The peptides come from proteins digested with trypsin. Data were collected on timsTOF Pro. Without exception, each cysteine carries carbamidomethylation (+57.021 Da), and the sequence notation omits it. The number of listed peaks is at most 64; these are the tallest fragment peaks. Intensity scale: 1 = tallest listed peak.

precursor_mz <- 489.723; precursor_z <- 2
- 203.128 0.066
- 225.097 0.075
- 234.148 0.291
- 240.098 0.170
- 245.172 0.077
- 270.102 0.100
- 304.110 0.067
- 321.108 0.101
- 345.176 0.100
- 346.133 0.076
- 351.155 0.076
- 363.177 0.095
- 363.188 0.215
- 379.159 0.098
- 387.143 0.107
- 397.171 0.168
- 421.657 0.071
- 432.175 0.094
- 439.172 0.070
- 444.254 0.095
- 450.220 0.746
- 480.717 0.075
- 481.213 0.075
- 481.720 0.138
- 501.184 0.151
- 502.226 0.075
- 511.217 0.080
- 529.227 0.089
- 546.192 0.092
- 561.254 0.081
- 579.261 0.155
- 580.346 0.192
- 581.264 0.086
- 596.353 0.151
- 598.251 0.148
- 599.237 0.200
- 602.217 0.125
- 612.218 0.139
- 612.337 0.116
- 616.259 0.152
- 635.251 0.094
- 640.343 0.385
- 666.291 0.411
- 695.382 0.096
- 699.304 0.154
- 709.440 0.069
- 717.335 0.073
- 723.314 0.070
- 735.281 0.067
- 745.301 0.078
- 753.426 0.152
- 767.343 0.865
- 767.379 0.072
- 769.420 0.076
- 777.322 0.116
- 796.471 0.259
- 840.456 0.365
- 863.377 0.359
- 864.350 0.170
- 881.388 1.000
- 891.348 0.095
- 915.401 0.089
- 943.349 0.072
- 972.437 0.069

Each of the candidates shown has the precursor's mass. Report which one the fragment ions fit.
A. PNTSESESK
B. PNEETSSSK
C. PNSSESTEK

A, namely PNTSESESK. Match counts for b and y ions: 10 for A, 4 for B and 2 for C.

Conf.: 0.99
Interpreted peaks: y2 = 234.148; y3-H2O = 345.176; y3 = 363.188; int(NTSE) = 432.175; y4 = 450.220; precursor-H2O++ = 480.717; precursor-NH3++ = 481.213; b5-H2O = 511.217; b5 = 529.227; y5-H2O = 561.254; y5 = 579.261; b6-H2O = 598.251; b6-NH3 = 599.237; b6 = 616.259; y6 = 666.291; b7 = 745.301; y7 = 767.343; y8-H2O = 863.377; y8 = 881.388